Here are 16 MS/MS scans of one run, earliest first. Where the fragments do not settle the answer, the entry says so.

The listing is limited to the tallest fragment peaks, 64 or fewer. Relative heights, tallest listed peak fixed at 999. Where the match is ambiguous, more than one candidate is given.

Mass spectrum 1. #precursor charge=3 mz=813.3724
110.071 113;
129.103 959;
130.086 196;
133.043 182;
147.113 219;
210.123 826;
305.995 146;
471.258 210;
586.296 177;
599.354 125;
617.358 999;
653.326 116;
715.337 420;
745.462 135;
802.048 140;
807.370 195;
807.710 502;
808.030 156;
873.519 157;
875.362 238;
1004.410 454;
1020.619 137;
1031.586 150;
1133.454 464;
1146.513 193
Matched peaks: 147.113 = y1 +K | 617.358 = y6 | 745.462 = y7 +K | 873.519 = y9 +GA | 1031.586 = y11 +GT | 653.326 = y13^2 +C[Carbamidomethyl]N | 586.296 = b5 | 715.337 = b6 +E | 875.362 = b7 +C[Carbamidomethyl] | 1004.410 = b8 +E | 1133.454 = b9 +E | 1146.513 = b21^2 | 129.103 = y1-H2O | 130.086 = y1-NH3 | 599.354 = y6-H2O | 807.370 = precursor-H2O^3 | 807.710 = precursor-NH3^3 | 471.258 = PGTSK internal | 133.043 = imm. C(cam)
First choice: VNRSEEC[Carbamidomethyl]EEC[Carbamidomethyl]NGTGAKPGTSKK
ID confidence: 0.90
Monoisotopic mass: 2437.0962 Da
From protein: Chaperone protein DnaJ (dnaJ, Q182E7)
Position in protein: 148-169
Organism: Clostridioides difficile

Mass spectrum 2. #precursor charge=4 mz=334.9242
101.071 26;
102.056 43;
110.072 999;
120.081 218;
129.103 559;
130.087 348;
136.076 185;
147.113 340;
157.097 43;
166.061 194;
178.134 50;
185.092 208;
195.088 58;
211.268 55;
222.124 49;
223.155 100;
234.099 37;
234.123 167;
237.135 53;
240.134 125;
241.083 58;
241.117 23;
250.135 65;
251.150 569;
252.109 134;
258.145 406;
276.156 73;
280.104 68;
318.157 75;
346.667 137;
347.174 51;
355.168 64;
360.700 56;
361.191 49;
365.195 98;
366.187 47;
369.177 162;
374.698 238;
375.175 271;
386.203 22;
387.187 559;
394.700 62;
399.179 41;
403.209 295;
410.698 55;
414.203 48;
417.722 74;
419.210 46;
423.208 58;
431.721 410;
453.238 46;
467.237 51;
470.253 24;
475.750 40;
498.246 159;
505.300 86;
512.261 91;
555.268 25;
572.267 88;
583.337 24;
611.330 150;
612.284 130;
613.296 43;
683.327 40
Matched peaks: 147.113 = y1 +K | 276.156 = y2 +E | 251.150 = b2 +LH | 365.195 = b3 +N | 512.261 = b4 +F | 611.330 = b5 +V | 374.698 = b6^2 +H | 250.135 = b6^3 | 403.209 = b7^2 +G | 431.721 = b8^2 +G | 467.237 = b9^2 +A | 129.103 = y1-H2O | 130.087 = y1-NH3 | 258.145 = y2-H2O | 386.203 = y3-H2O | 387.187 = y3-NH3 | 572.267 = y6-NH3 | 355.168 = y7-NH3^2 | 366.187 = b6-NH3^2 | 394.700 = b7-NH3^2 | 423.208 = b8-NH3^2 | 223.155 = a2 | 583.337 = a5 | 195.088 = HG internal | 237.135 = VH internal | 252.109 = HN internal | 399.179 = HNF internal | 498.246 = HNFV internal | 101.071 = imm. Q | 102.056 = imm. E | 110.072 = imm. H | 120.081 = imm. F
First choice: LHNFVHGGAQEK
ID confidence: 0.99
Monoisotopic mass: 1335.6684 Da
From protein: Cysteine desulfurase IscS (iscS2, Q18BE4)
Position in protein: 223-234
Organism: Clostridioides difficile

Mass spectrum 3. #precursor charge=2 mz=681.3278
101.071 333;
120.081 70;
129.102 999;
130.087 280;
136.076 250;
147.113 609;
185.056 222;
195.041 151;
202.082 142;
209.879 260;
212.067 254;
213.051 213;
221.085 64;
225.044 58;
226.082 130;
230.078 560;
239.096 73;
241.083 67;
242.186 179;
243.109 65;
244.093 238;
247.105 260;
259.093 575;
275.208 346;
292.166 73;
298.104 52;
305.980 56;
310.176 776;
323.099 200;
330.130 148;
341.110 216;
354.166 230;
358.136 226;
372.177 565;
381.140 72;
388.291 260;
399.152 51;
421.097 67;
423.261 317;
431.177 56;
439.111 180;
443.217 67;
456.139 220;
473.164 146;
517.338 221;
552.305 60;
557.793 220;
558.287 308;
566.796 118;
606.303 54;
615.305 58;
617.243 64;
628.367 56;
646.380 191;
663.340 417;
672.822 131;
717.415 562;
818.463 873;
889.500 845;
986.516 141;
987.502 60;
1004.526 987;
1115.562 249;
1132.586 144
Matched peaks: 147.113 = y1 +K | 275.208 = y2 +K | 388.291 = y3 +L | 517.338 = y4 +E | 646.380 = y5 +E | 717.415 = y6 +A | 818.463 = y7 +T | 889.500 = y8 +A | 1004.526 = y9 +D | 1132.586 = y10 +Q | 566.796 = y10^2 | 230.078 = b2 +DN | 358.136 = b3 +Q | 473.164 = b4 +D | 129.102 = y1-H2O | 130.087 = y1-NH3 | 628.367 = y5-H2O | 986.516 = y9-H2O | 987.502 = y9-NH3 | 1115.562 = y10-NH3 | 557.793 = y10-H2O^2 | 558.287 = y10-NH3^2 | 615.305 = y11-NH3^2 | 212.067 = b2-H2O | 213.051 = b2-NH3 | 341.110 = b3-NH3 | 456.139 = b4-NH3 | 202.082 = a2 | 672.822 = precursor-NH3^2 | 241.083 = EE-H2O internal | 242.186 = LK internal | 243.109 = NQ internal | 244.093 = QD internal | 259.093 = EE internal | 330.130 = AEE internal | 354.166 = EEL-H2O internal | 372.177 = EEL internal | 431.177 = TAEE internal | 443.217 = AEEL internal | 101.071 = imm. Q
First choice: DNQDATAEELKK
ID confidence: 0.99
Monoisotopic mass: 1360.6470 Da
From protein: Chaperone protein DnaK (dnaK, Q182E8)
Position in protein: 549-560
Organism: Clostridioides difficile

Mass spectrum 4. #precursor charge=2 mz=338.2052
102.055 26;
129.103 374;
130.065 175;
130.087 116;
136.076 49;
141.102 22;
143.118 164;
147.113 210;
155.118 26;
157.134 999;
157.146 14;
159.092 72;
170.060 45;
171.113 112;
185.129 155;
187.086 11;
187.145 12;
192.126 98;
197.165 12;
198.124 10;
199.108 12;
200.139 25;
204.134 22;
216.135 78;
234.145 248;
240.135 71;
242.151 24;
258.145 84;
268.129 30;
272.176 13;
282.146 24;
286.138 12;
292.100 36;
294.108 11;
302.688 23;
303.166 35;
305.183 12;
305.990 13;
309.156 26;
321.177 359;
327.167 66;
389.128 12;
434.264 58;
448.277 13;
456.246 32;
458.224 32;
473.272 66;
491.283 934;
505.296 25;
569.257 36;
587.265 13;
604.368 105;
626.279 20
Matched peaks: 147.113 = y1 +K | 234.145 = y2 +S | 321.177 = y3 +S | 434.264 = y4 +L | 491.283 = y5 +G | 604.368 = y6 +L | 302.688 = y6^2 | 185.129 = b2 +AL | 242.151 = b3 +G | 129.103 = y1-H2O | 130.087 = y1-NH3 | 216.135 = y2-H2O | 303.166 = y3-H2O | 473.272 = y5-H2O | 157.134 = a2 | 143.118 = LG-CO internal | 171.113 = LG internal | 240.135 = GLS-H2O internal | 258.145 = GLS internal
First choice: ALGLSSK
ID confidence: 0.99
Monoisotopic mass: 674.3963 Da
From protein: Putative pyruvate, phosphate dikinase regulatory protein (CD630_24110, Q181Z6)
Position in protein: 215-221
Organism: Clostridioides difficile

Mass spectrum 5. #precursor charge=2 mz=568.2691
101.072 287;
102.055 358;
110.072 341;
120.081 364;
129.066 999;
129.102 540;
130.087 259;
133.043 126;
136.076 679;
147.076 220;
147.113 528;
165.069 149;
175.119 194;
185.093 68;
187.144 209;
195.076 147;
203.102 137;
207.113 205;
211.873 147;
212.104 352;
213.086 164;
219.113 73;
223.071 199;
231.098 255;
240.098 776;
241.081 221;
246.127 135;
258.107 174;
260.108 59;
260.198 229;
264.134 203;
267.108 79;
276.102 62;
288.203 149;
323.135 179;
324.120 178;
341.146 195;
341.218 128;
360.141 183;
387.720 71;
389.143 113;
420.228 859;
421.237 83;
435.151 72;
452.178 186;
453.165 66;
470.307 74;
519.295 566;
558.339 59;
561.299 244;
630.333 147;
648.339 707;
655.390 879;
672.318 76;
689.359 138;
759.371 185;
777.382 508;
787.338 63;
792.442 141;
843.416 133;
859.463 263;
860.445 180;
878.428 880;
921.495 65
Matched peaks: 147.113 = y1 +K | 260.198 = y2 +L | 420.228 = y3 +C[Carbamidomethyl] | 519.295 = y4 +V | 648.339 = y5 +E | 777.382 = y6 +E | 878.428 = y7 +T | 258.107 = b2 +EQ | 129.102 = y1-H2O | 130.087 = y1-NH3 | 630.333 = y5-H2O | 759.371 = y6-H2O | 240.098 = b2-H2O | 241.081 = b2-NH3 | 341.146 = b3-H2O | 102.055 = a1 | 360.141 = TEE internal | 101.072 = imm. Q | 133.043 = imm. C(cam)
First choice: EQTEEVC[Carbamidomethyl]LK
ID confidence: 0.99
Monoisotopic mass: 1134.5227 Da
From protein: DUF4116 domain-containing protein (CD630_27510, Q183I8)
Position in protein: 407-415
Organism: Clostridioides difficile

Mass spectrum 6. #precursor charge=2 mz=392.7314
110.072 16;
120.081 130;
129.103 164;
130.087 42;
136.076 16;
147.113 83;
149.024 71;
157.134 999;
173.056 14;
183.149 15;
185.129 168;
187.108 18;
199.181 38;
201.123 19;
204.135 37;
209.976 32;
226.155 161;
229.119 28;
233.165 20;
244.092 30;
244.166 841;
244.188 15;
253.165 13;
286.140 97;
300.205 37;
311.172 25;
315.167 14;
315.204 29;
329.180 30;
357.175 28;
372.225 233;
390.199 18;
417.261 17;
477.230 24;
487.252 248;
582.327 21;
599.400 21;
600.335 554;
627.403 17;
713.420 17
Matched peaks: 147.113 = y1 +K | 244.166 = y2 +P | 315.204 = y3 +A | 372.225 = y4 +G | 487.252 = y5 +D | 600.335 = y6 +I | 713.420 = y7 +I | 185.129 = b2 +AI | 129.103 = y1-H2O | 130.087 = y1-NH3 | 226.155 = y2-H2O | 582.327 = y6-H2O | 157.134 = a2 | 173.056 = DG internal | 201.123 = ID-CO internal | 229.119 = ID internal | 244.092 = DGA internal | 286.140 = IDG internal | 357.175 = IDGA internal
First choice: AIIDGAPK
ID confidence: 0.99
Monoisotopic mass: 783.4491 Da
From protein: Large ribosomal subunit protein bL28 (rpmB, Q182Q0)
Position in protein: 38-45
Organism: Clostridioides difficile

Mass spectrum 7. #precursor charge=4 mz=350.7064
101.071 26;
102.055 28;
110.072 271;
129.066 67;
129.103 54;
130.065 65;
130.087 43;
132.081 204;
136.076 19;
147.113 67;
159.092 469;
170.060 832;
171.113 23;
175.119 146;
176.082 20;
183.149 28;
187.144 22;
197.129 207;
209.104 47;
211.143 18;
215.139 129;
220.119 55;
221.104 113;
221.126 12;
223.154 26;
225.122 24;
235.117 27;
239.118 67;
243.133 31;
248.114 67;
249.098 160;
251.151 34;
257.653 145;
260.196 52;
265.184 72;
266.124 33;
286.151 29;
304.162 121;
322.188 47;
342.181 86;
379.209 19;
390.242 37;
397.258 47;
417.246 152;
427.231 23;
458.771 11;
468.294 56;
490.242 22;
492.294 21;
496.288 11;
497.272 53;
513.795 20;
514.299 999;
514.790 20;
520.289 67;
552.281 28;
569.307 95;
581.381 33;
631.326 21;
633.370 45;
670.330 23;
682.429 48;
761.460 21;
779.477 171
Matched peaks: 147.113 = y1 +K | 260.196 = y2 +I | 397.258 = y3 +H | 468.294 = y4 +A | 581.381 = y5 +L | 682.429 = y6 +T | 779.477 = y7 +P | 390.242 = y7^2 | 458.771 = y8^2 +H | 243.133 = b2 +IE | 129.103 = y1-H2O | 130.087 = y1-NH3 | 761.460 = y7-H2O | 513.795 = y9-H2O^2 | 225.122 = b2-H2O | 215.139 = a2 | 101.071 = imm. Q | 102.055 = imm. E | 110.072 = imm. H
First choice: IEIQHPTLAHIK
ID confidence: 0.99
Monoisotopic mass: 1398.7983 Da
From protein: Proline racemase (CD630_32370, Q17ZY4)
Position in protein: 210-221
Organism: Clostridioides difficile

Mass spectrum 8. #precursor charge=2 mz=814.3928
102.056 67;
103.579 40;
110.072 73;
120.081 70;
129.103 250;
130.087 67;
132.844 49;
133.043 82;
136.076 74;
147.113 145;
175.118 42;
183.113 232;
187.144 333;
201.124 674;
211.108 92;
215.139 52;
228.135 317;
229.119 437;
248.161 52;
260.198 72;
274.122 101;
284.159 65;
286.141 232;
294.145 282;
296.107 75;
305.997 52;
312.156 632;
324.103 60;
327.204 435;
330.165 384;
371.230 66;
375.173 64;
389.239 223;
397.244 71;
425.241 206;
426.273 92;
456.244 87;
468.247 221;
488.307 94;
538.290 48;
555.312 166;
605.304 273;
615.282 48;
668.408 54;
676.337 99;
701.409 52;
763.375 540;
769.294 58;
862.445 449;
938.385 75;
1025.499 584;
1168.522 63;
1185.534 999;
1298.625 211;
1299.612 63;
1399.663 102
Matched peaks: 147.113 = y1 +K | 248.161 = y2 +T | 468.247 = y4 +GY | 605.304 = y5 +H | 676.337 = y6 +A | 763.375 = y7 +S | 862.445 = y8 +V | 1025.499 = y9 +Y | 1185.534 = y10 +C[Carbamidomethyl] | 1298.625 = y11 +I | 1399.663 = y12 +T | 229.119 = b2 +EV | 330.165 = b3 +T | 129.103 = y1-H2O | 130.087 = y1-NH3 | 1168.522 = y10-NH3 | 211.108 = b2-H2O | 312.156 = b3-H2O | 425.241 = b4-H2O | 102.056 = a1 | 201.124 = a2 | 187.144 = TI-CO internal | 215.139 = TI internal | 274.122 = IC[Carbamidomethyl] internal | 296.107 = C[Carbamidomethyl]Y-CO internal | 324.103 = C[Carbamidomethyl]Y internal | 110.072 = imm. H | 133.043 = imm. C(cam) | 136.076 = imm. Y
First choice: EVTIC[Carbamidomethyl]YVSAHGYTK
ID confidence: 0.99
Monoisotopic mass: 1626.7712 Da
From protein: Oxidoreductase (CD630_16230, Q186H7)
Position in protein: 258-271
Organism: Clostridioides difficile

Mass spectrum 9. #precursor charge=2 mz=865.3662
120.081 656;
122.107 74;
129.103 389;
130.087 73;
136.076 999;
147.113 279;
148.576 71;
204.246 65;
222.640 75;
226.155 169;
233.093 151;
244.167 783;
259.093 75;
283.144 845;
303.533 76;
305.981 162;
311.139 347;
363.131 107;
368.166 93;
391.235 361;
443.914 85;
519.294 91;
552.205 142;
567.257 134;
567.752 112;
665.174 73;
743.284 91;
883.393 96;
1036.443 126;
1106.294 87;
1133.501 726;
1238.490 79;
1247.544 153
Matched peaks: 147.113 = y1 +K | 244.167 = y2 +P | 391.235 = y3 +F | 519.294 = y4 +Q | 1036.443 = y8 | 1133.501 = y9 +P | 567.257 = y9^2 | 1247.544 = y10 +N | 311.139 = b2 +YF | 368.166 = b3 +G | 129.103 = y1-H2O | 130.087 = y1-NH3 | 226.155 = y2-H2O | 283.144 = a2 | 120.081 = imm. F | 136.076 = imm. Y
First choice: YFGDNPC[Carbamidomethyl]NNEQFPK
ID confidence: 0.99
Monoisotopic mass: 1728.7202 Da
From protein: Aldehyde dehydrogenase (aldH, Q185Z3)
Position in protein: 270-283
Organism: Clostridioides difficile

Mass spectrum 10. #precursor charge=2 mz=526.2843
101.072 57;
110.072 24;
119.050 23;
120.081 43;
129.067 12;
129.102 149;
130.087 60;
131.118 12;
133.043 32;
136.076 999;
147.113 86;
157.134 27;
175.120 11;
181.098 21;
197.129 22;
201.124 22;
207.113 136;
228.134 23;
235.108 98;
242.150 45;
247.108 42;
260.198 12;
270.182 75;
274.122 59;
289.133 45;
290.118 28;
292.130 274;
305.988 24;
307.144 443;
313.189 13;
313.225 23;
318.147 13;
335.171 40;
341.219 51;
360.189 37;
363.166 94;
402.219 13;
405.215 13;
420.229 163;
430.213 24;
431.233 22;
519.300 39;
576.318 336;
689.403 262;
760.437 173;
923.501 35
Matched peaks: 147.113 = y1 +K | 307.144 = y2 +C[Carbamidomethyl] | 420.229 = y3 +I | 519.300 = y4 +V | 576.318 = y5 +G | 689.403 = y6 +L | 760.437 = y7 +A | 923.501 = y8 +Y | 129.067 = b2 +GA | 292.130 = b3 +Y | 363.166 = b4 +A | 129.102 = y1-H2O | 130.087 = y1-NH3 | 289.133 = y2-H2O | 290.118 = y2-NH3 | 402.219 = y3-H2O | 274.122 = b3-H2O | 101.072 = a2 | 335.171 = a4 | 207.113 = AY-CO internal | 235.108 = AY internal | 242.150 = ALG internal | 270.182 = LGV internal | 341.219 = ALGV internal | 405.215 = YALG internal | 430.213 = GVIC[Carbamidomethyl] internal | 133.043 = imm. C(cam) | 136.076 = imm. Y
First choice: GAYALGVIC[Carbamidomethyl]K
ID confidence: 0.99
Monoisotopic mass: 1050.5532 Da
From protein: Glutamine--fructose-6-phosphate aminotransferase [isomerizing] (glmS, Q18CK9)
Position in protein: 156-165
Organism: Clostridioides difficile

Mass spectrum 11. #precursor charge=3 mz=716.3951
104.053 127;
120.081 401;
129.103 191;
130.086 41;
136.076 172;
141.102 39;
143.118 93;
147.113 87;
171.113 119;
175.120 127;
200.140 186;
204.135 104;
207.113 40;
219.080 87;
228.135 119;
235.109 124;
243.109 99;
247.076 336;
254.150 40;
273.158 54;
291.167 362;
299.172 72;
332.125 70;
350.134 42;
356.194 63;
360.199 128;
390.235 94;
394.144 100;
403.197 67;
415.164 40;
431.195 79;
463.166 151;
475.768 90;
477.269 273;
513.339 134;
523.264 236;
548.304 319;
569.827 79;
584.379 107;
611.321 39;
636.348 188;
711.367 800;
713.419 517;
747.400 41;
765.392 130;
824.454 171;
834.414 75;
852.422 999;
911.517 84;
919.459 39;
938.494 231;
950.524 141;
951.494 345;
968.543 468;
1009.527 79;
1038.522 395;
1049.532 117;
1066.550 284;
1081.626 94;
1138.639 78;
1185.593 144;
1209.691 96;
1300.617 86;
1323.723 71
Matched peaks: 147.113 = y1 +K | 204.135 = y2 +G | 291.167 = y3 +S | 390.235 = y4 +V | 477.269 = y5 +S | 548.304 = y6 +A | 711.367 = y7 +Y | 824.454 = y8 +I | 938.494 = y9 +N | 1009.527 = y10 +A | 1066.550 = y11 +G | 513.339 = b5 | 584.379 = b6 +A | 713.419 = b7 +E | 911.517 = b9 +PT | 968.543 = b10 +G | 1081.626 = b11 +L | 1138.639 = b12 +G | 569.827 = b12^2 | 1209.691 = b13 +A | 1323.723 = b14 +N | 129.103 = y1-H2O | 130.086 = y1-NH3 | 273.158 = y3-H2O | 1049.532 = y11-NH3 | 950.524 = b10-H2O | 475.768 = b10-H2O^2 | 143.118 = GL-CO internal | 171.113 = GL internal | 200.140 = NI-CO internal | 207.113 = YA-CO internal | 228.135 = NI internal | 235.109 = YA internal | 243.109 = GAN internal | 299.172 = ANI internal | 356.194 = LGAN internal | 136.076 = imm. Y
First choice: KGTLIAEPTGLGANIYASVSGK
ID confidence: 0.99
Monoisotopic mass: 2146.1634 Da
From protein: Electron transfer protein (prdC, Q17ZZ2)
Position in protein: 29-50
Organism: Clostridioides difficile
Likely also present: MDFSVSELYGQR, charge 2, m/z 716.33; its peaks: 175.120 = y1 | 247.076 = b2 | 360.199 = y3 | 394.144 = b3 | 523.264 = y4 | 636.348 = y5 | 765.392 = y6 | 852.422 = y7 | 951.494 = y8 | 1038.522 = y9 | 1185.593 = y10 | 1300.617 = y11

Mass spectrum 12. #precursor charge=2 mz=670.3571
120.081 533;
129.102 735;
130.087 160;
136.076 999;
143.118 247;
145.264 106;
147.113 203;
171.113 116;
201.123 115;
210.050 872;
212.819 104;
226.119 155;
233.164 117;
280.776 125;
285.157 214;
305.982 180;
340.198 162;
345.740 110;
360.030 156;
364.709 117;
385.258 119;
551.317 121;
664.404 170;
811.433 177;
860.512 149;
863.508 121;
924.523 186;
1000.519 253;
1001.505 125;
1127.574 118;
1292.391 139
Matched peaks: 147.113 = y1 +K | 551.317 = y5 | 664.404 = y6 +L | 811.433 = y7 +M[Oxidation] | 924.523 = y8 +I | 171.113 = b2 +VA | 285.157 = b3 +N | 129.102 = y1-H2O | 130.087 = y1-NH3 | 143.118 = a2 | 136.076 = imm. Y
First choice: VANMIM[Oxidation]LGAYLK
ID confidence: 0.99
Monoisotopic mass: 1338.7040 Da
From protein: Ferredoxin/flavodoxin oxidoreductase,gamma subunit (CD630_01180, Q18CK6)
Position in protein: 128-139
Organism: Clostridioides difficile

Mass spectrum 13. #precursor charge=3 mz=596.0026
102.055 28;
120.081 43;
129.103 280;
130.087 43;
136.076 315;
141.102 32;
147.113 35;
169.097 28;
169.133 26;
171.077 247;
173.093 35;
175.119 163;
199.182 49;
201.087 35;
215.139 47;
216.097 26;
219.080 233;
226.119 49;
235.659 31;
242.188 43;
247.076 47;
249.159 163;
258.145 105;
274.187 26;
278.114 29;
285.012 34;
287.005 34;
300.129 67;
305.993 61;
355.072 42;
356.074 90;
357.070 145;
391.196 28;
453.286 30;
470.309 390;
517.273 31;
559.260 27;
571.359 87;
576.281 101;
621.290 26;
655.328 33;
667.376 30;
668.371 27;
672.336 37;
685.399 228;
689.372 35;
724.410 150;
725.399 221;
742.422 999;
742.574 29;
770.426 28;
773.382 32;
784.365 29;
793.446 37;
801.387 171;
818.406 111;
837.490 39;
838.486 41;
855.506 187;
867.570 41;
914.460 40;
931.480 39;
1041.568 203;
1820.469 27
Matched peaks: 175.119 = y1 +R | 274.187 = y2 +V | 470.309 = y4 +PV | 235.659 = y4^2 | 571.359 = y5 +T | 685.399 = y6 +N | 742.422 = y7 +G | 855.506 = y8 +I | 391.196 = b3 +LYN | 576.281 = b5 +NA | 689.372 = b6 +L | 818.406 = b7 +E | 931.480 = b8 +L | 453.286 = y4-NH3 | 668.371 = y6-NH3 | 724.410 = y7-H2O | 725.399 = y7-NH3 | 837.490 = y8-H2O | 838.486 = y8-NH3 | 559.260 = b5-NH3 | 672.336 = b6-NH3 | 801.387 = b7-NH3 | 914.460 = b8-NH3 | 249.159 = a2 | 216.097 = NT internal | 278.114 = YN internal | 300.129 = NNA internal | 102.055 = imm. E | 136.076 = imm. Y
First choice: LYNNALELIGNTPVVR
ID confidence: 0.99
Monoisotopic mass: 1784.9785 Da
From protein: Cysteine synthase (cysK, Q186F0)
Position in protein: 2-17
Organism: Clostridioides difficile

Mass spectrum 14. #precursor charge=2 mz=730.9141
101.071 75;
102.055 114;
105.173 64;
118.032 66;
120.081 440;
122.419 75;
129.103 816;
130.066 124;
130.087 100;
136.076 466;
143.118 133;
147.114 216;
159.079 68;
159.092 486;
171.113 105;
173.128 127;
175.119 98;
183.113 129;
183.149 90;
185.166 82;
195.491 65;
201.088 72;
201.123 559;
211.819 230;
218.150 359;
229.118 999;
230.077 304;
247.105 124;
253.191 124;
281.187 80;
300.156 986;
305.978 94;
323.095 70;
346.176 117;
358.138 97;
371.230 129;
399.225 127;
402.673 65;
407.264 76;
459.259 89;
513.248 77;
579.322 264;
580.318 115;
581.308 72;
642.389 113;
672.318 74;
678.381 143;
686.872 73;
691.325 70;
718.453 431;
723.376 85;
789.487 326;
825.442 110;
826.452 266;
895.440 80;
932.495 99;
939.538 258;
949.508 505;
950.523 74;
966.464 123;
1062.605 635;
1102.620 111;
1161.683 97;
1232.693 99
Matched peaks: 147.114 = y1 +K | 718.453 = y6 | 789.487 = y7 +A | 949.508 = y8 +C[Carbamidomethyl] | 1062.605 = y9 +I | 1161.683 = y10 +V | 1232.693 = y11 +A | 229.118 = b2 +VE | 300.156 = b3 +A | 399.225 = b4 +V | 129.103 = y1-H2O | 130.087 = y1-NH3 | 932.495 = y8-NH3 | 201.123 = a2 | 371.230 = a4 | 143.118 = AV-CO internal | 171.113 = AV internal | 201.088 = EA internal | 346.176 = PFT internal | 459.259 = PFTL internal | 102.055 = imm. E | 120.081 = imm. F
First choice: VEAVIC[Carbamidomethyl]APFTLLK
ID confidence: 0.99
Monoisotopic mass: 1459.8109 Da
From protein: Triosephosphate isomerase (tpi, Q181T6)
Position in protein: 35-47
Organism: Clostridioides difficile

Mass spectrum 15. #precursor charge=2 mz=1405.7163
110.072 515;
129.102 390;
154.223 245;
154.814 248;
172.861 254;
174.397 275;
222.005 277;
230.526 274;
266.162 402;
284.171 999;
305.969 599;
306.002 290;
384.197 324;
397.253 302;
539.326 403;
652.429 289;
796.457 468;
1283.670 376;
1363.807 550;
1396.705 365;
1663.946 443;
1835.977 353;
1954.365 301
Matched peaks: 284.171 = y2 +HK | 397.253 = y3 +L | 539.326 = y5 +AA | 796.457 = y8 +GSL | 1363.807 = y15 | 1663.946 = y17 +HY | 1835.977 = y19 +GD | 129.102 = y1-H2O | 266.162 = y2-H2O | 1396.705 = precursor-H2O^2 | 110.072 = imm. H
First choice: GTSPANTAAGFGDHYAGLALAAGSLAALHK
ID confidence: 0.60

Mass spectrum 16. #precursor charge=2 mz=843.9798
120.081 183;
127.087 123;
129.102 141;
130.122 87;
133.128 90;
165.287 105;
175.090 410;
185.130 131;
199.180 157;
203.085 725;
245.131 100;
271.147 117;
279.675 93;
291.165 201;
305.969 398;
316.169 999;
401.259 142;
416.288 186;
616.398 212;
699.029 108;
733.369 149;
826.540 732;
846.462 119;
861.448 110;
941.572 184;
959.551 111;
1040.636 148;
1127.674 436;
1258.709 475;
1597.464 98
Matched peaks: 416.288 = y4 | 616.398 = y6 +SL | 826.540 = y8 +PI | 941.572 = y9 +D | 1040.636 = y10 +V | 1127.674 = y11 +S | 1258.709 = y12 +M | 203.085 = b2 +AM | 316.169 = b3 +L | 129.102 = y1-H2O | 175.090 = a2 | 245.131 = ML internal
First choice: AMLIMSVDPISLGVLK
ID confidence: 0.99
Monoisotopic mass: 1685.9460 Da
From protein: Multifunctional fusion protein (gcvTPA, Q186L1)
Position in protein: 612-627
Organism: Clostridioides difficile

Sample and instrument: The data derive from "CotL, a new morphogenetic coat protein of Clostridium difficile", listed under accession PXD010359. The sample was prepared from Clostridioides difficile 630. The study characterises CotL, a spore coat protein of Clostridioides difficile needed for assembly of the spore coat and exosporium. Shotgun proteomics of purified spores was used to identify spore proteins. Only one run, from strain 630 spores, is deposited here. Experimental condition: strain: 630; material: spores; extract: total spore proteins, urea 8 M. Enzyme used for proteolysis: trypsin. Data were collected with HCD fragmentation on Q Exactive HF.